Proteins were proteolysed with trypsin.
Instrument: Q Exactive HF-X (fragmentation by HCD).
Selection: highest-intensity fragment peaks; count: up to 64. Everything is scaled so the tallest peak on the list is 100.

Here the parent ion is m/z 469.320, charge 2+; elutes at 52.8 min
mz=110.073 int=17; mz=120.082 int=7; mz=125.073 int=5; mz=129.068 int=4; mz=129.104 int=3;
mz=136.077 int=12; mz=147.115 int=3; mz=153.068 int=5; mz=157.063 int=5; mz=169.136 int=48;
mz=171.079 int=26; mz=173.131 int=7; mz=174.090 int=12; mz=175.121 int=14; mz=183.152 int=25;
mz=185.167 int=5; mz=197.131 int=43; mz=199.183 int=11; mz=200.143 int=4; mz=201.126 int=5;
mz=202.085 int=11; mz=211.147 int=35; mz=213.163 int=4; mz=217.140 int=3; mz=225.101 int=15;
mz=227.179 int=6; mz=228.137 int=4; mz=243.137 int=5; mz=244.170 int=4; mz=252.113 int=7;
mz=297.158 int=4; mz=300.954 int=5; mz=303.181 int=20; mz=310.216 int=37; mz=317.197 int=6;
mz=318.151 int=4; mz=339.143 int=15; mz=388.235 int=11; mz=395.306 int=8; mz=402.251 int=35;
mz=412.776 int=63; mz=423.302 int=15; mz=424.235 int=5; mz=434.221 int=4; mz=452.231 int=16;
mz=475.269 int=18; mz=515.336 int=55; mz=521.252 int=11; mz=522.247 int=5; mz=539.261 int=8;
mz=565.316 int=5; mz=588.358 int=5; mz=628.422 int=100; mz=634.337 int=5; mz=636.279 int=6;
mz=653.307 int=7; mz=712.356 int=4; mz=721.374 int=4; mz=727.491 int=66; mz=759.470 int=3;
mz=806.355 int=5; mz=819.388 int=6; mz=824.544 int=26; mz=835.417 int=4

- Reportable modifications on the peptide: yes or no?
  Nope.

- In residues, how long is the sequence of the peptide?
  9 residues long.

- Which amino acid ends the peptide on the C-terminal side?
  Arginine, symbol R.

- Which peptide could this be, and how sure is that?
  LPVLLVGAR [99%]

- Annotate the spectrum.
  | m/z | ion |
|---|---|
| 129.068 | internal GA |
| 169.136 | internal PV-CO |
| 175.121 | y1 |
| 183.152 | a2 |
| 185.167 | internal VL-CO |
| 197.131 | internal PV |
| 199.183 | internal LL-CO |
| 211.147 | b2 |
| 213.163 | internal VL |
| 227.179 | internal LL |
| 228.137 | internal VGA |
| 303.181 | y3 |
| 310.216 | b3 |
| 395.306 | a4 |
| 402.251 | y4 |
| 412.776 | y8++ |
| 423.302 | b4 |
| 515.336 | y5 |
| 628.422 | y6 |
| 727.491 | y7 |
| 824.544 | y8 |

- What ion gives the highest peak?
  m/z: 628.422 | Ion: y6 | Description: the last 6 residues (LLVGAR), charge 1+

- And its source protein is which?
  Acetolactate synthase AlsS (alsS, A0AB35G2H1, Leuconostoc gelidum), residues 208 to 216; number of other genes with the same peptide: 2.